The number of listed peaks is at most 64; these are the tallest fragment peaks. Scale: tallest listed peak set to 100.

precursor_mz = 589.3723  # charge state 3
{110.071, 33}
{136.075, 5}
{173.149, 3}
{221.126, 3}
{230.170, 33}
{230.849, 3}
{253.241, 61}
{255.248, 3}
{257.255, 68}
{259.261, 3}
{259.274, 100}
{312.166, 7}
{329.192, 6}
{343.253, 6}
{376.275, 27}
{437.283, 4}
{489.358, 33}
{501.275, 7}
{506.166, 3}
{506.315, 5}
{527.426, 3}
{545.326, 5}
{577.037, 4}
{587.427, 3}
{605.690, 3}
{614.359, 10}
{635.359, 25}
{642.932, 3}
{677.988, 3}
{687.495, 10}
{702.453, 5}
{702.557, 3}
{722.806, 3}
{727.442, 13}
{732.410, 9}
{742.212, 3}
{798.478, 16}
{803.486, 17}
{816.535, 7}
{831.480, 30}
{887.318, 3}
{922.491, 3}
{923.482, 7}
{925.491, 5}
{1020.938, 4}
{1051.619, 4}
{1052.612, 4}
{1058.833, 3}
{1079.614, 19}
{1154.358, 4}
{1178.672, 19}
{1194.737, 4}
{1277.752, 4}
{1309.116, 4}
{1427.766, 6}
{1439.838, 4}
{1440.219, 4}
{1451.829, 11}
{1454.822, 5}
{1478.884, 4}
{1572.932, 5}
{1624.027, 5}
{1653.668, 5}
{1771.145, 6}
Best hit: (+229.16)-K(+229.16)DTFEVVIK(+229.16)
Estimated confidence: 99%
Modified residues: a TMT 6/10/11-plex tag on the N-terminus, a TMT 6/10/11-plex tag on K1 and a TMT 6/10/11-plex tag on K9 | Chemical formula: C74[13C]12H143N14[15N]3O21 | Bond coverage: 7 of 8 | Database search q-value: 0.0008
What each peak is:
{110.071, 33} <?>
{136.075, 5} <?>
{173.149, 3} <?>
{221.126, 3} <?>
{230.170, 33} <whole tag>
{230.849, 3} <?>
{253.241, 61} <?>
{255.248, 3} <?>
{257.255, 68} <?>
{259.261, 3} <?>
{259.274, 100} <?>
{312.166, 7} <?>
{329.192, 6} <?>
{343.253, 6} <?>
{376.275, 27} <y1>
{437.283, 4} <?>
{489.358, 33} <y2>
{501.275, 7} <?>
{506.166, 3} <?>
{506.315, 5} <?>
{527.426, 3} <?>
{545.326, 5} <?>
{577.037, 4} <?>
{587.427, 3} <b1>
{605.690, 3} <?>
{614.359, 10} <?>
{635.359, 25} <?>
{642.932, 3} <?>
{677.988, 3} <?>
{687.495, 10} <y4>
{702.453, 5} <b2>
{702.557, 3} <?>
{722.806, 3} <?>
{727.442, 13} <?>
{732.410, 9} <?>
{742.212, 3} <?>
{798.478, 16} <?>
{803.486, 17} <?>
{816.535, 7} <y5>
{831.480, 30} <?>
{887.318, 3} <?>
{922.491, 3} <?>
{923.482, 7} <?>
{925.491, 5} <?>
{1020.938, 4} <?>
{1051.619, 4} <a5>
{1052.612, 4} <?>
{1058.833, 3} <?>
{1079.614, 19} <b5>
{1154.358, 4} <?>
{1178.672, 19} <b6>
{1194.737, 4} <?>
{1277.752, 4} <b7>
{1309.116, 4} <?>
{1427.766, 6} <?>
{1439.838, 4} <?>
{1440.219, 4} <?>
{1451.829, 11} <?>
{1454.822, 5} <?>
{1478.884, 4} <?>
{1572.932, 5} <?>
{1624.027, 5} <?>
{1653.668, 5} <?>
{1771.145, 6} <?>
Probable second peptide in the scan: (+229.16)-LYEPVHAIIATPGR [z=3] - 329.192 (y3) | 501.275 (y5) | 506.315 (b2) | 614.359 (y6) | 635.359 (b3) | 727.442 (y7) | 732.410 (b4) | 798.478 (y8) | 831.480 (b5)

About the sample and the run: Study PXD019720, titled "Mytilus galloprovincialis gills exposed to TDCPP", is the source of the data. Sample from Mytilus galloprovincialis. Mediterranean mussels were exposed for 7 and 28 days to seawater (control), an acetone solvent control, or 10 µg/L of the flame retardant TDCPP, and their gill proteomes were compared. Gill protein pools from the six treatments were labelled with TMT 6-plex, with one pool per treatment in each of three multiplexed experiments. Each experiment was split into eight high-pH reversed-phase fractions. Recorded for this sample: run type: fraction series; material: gills; mixed conditions: control, solvent control (acetone) and TDCPP 10 µg/L at 7 and 28 days; extract: high pH reversed-phase peptide fraction; fraction: fraction 6. The proteins were cleaved with trypsin. Spectra from LTQ Orbitrap Elite.